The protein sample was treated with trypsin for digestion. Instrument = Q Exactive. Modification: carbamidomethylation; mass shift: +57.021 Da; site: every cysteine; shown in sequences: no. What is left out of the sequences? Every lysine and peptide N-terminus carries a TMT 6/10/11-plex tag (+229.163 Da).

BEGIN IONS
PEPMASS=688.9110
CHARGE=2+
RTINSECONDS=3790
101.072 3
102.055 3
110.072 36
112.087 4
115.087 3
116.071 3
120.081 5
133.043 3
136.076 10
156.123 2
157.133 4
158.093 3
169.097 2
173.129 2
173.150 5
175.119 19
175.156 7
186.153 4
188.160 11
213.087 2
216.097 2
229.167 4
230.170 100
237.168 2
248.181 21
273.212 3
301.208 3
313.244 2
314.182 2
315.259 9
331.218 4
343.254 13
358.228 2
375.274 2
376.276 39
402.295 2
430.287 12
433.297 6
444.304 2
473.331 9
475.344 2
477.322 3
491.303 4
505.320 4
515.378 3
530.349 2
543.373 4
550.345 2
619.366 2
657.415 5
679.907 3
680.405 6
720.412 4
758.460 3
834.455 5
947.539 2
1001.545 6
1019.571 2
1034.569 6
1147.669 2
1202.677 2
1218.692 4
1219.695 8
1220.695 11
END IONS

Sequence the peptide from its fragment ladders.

The precursor ion (m/z 688.9110, charge 2+) has a neutral mass of 1375.807 Da.

The y series is read from the C-terminus and starts from water plus a proton (19.018):
y1 376.276: +357.258 = K(+229.16)
y2 491.303: +115.027 = perhaps D
y3 619.366: +128.063 = Q
y4 720.412: +101.046 = T
y5 834.455: +114.043 = N
y6 947.539: +113.084 = L/I
y7 1034.569: +87.030 = S
Difference between MH+ and the last y ion: 342.25 = L/I with the terminal +229.16

b ladder as read from the N-terminus, with a proton (1.007) as the base:
b1 343.254: +342.247 = L/I with the terminal +229.16
b2 430.287: +87.033 = S
b3 543.373: +113.086 = L/I
b4 657.415: +114.042 = N
b5 758.460: +101.045 = T
b7 1001.545: +243.085 = possibly D + Q, or E + N, or G + W
Step from the final b ion to the whole peptide (MH+ - H2O): 357.26 = K(+229.16)

These steps get as far as LSLNTQ[115.027 Da]K, leaving the gaps open. I and L are not distinguished.

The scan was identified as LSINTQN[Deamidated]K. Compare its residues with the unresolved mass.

N[Deamidated] weighs 115.027, for the gap of 115.027.
The peptide's calculated mass is 1375.808 Da.

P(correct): 0.99
Matched peaks: 376.28 [y1], 491.30 [y2], 619.37 [y3], 720.41 [y4], 834.46 [y5], 947.54 [y6], 1034.57 [y7], 343.25 [b1], 430.29 [b2], 543.37 [b3], 657.42 [b4], 758.46 [b5], 1001.55 [b7], 315.26 [a1], 402.30 [a2], 515.38 [a3], 679.91 [p-H2O(2+)], 680.41 [p-NH3(2+)], 101.07 [Q immonium], 230.17 [cleaved tag]